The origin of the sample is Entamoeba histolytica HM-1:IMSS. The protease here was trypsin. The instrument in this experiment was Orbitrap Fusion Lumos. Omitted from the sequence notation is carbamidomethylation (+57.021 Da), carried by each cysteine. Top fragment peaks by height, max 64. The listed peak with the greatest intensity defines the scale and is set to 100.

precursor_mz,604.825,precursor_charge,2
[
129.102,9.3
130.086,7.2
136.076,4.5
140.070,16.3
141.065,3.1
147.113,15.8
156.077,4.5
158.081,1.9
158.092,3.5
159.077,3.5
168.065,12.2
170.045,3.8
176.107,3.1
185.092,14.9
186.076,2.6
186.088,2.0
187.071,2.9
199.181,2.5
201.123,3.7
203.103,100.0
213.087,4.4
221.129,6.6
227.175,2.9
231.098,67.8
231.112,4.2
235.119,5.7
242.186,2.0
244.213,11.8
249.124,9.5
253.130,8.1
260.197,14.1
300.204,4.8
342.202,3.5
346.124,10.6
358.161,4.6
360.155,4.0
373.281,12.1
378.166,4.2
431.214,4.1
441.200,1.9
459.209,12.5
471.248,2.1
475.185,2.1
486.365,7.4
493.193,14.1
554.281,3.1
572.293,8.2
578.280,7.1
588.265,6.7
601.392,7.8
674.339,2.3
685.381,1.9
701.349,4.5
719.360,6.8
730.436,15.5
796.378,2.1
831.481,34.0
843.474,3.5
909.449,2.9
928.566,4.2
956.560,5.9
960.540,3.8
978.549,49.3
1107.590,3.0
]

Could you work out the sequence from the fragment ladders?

A precursor at m/z 604.825 with charge 2+ means a neutral mass of 1207.635 Da.

Stepping through the y ions from the C-terminus, beginning from water plus a proton (19.018):
y1 147.113: +128.095 = K
y2 260.197: +113.084 = L/I
y3 373.281: +113.084 = L/I
y4 486.365: +113.084 = L/I
y5 601.392: +115.027 = D
y6 730.436: +129.044 = E
y7 831.481: +101.045 = T
y8 978.549: +147.068 = F
y9 1107.590: +129.041 = E
From: last y ion; to: whole peptide (MH+); difference: 101.05 = T

b series (read from the N-terminus; start 1.007, a proton):
b2 231.098: +230.091 = a gap, perhaps E + T, or M + V
b3 378.166: +147.068 = F

The assignment is TEFTEDIILK, and calculation gives its mass as 1207.634 Da. Note that the steps do not separate L from I.

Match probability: 0.99
Matched peaks: 147.113 = y1; 260.197 = y2; 373.281 = y3; 486.365 = y4; 601.392 = y5; 730.436 = y6; 831.481 = y7; 978.549 = y8; 1107.590 = y9; 231.098 = b2; 378.166 = b3; 129.102 = y1-H2O; 130.086 = y1-NH3; 242.186 = y2-H2O; 960.540 = y8-H2O; 213.087 = b2-H2O; 360.155 = b3-H2O; 203.103 = a2; 199.181 = internal II-CO; 221.129 = internal FT-CO; 227.175 = internal II; 231.112 = internal FT-H2O; 249.124 = internal FT; 342.202 = internal DII; 346.124 = internal TED; 358.161 = internal EDI; 459.209 = internal TEDI; 471.248 = internal EDII; 493.193 = internal FTED